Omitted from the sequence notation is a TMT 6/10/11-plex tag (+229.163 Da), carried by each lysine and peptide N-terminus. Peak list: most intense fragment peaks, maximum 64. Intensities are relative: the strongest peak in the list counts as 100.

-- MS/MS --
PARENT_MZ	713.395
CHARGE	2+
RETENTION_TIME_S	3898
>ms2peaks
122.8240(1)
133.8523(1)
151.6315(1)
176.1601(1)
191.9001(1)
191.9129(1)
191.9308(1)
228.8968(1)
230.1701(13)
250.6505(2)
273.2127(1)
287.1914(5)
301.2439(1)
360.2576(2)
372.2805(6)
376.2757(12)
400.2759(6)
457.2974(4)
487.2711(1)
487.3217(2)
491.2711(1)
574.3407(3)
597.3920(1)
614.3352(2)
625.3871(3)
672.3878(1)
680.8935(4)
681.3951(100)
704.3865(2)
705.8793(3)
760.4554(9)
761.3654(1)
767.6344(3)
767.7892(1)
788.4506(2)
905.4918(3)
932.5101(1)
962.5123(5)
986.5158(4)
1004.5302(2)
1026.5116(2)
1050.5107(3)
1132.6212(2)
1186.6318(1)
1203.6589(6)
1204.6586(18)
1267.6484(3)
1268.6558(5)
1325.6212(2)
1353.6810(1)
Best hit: GIGPAYM(+15.99)DK, 99%
Elemental formula: C58[13C]8H106N12[15N]2O18S | Matched intensity: 70% | Backbone bonds with an ion: 6 of 8 | Stretches of unproven order: P4-A5, M7-D8
Fragment matches: [(376.28, "y1"), (1026.51, "y7"), (287.19, "b1"), (400.28, "b2"), (457.30, "b3"), (625.39, "b5"), (788.45, "b6"), (1050.51, "b8"), (574.34, "y3-CH4SO"), (905.49, "y6-CH4SO"), (962.51, "y7-CH4SO"), (986.52, "b8-CH4SO"), (372.28, "a2"), (597.39, "a5"), (760.46, "a6"), (681.40, "parent-CH4SO(2+)"), (704.39, "parent-H2O(2+)"), (230.17, "tag ion")]

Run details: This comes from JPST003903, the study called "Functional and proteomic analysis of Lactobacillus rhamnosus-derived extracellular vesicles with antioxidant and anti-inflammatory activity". The sample comes from Lacticaseibacillus rhamnosus. Experimental condition: strain: BS-Pro-8 (KCTC 15876BP); material: bacterial vesicles (extracellular vesicles and cell-derived vesicles, pooled); method: TMT 6-plex, nano-LC C18, Orbitrap Exploris 480; tmt channels: extracellular vesicles and cell-derived vesicles. The proteins underwent trypsin digestion. Precursor fragmentation: HCD.